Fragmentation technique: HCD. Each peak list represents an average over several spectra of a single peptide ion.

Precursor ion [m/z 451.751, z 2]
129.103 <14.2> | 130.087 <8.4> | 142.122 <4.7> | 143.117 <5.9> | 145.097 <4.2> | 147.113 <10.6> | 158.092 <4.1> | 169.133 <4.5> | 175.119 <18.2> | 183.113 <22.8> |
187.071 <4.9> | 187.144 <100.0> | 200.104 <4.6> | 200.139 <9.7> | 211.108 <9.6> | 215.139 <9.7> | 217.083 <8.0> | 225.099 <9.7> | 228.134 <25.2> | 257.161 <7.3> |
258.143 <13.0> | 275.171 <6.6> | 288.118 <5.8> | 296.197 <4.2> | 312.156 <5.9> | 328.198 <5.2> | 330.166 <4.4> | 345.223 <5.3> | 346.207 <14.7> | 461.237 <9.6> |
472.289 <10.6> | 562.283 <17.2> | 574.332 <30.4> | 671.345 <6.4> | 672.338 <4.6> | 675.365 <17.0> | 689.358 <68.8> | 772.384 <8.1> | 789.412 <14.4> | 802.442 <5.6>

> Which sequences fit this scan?
LNLTDAQK (confidence 99%)

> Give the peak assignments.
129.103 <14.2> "y1-H2O" | 130.087 <8.4> "y1-NH3" | 142.122 <4.7> "?" | 143.117 <5.9> "?" | 145.097 <4.2> "?" | 147.113 <10.6> "y1" | 158.092 <4.1> "?" | 169.133 <4.5> "?" | 175.119 <18.2> "?" | 183.113 <22.8> "?" |
187.071 <4.9> "?" | 187.144 <100.0> "?" | 200.104 <4.6> "?" | 200.139 <9.7> "a2" | 211.108 <9.6> "b2-NH3" | 215.139 <9.7> "?" | 217.083 <8.0> "?" | 225.099 <9.7> "?" | 228.134 <25.2> "b2" | 257.161 <7.3> "y2-H2O" |
258.143 <13.0> "y2-NH3" | 275.171 <6.6> "y2" | 288.118 <5.8> "internal TDA" | 296.197 <4.2> "?" | 312.156 <5.9> "internal LTD-H2O" | 328.198 <5.2> "y3-H2O" | 330.166 <4.4> "internal LTD" | 345.223 <5.3> "?" | 346.207 <14.7> "y3" | 461.237 <9.6> "y4" |
472.289 <10.6> "?" | 562.283 <17.2> "y5" | 574.332 <30.4> "?" | 671.345 <6.4> "?" | 672.338 <4.6> "?" | 675.365 <17.0> "y6" | 689.358 <68.8> "?" | 772.384 <8.1> "y7-NH3" | 789.412 <14.4> "y7" | 802.442 <5.6> "?"

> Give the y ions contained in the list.
y1, y2, y3, y4, y5, y6 and y7.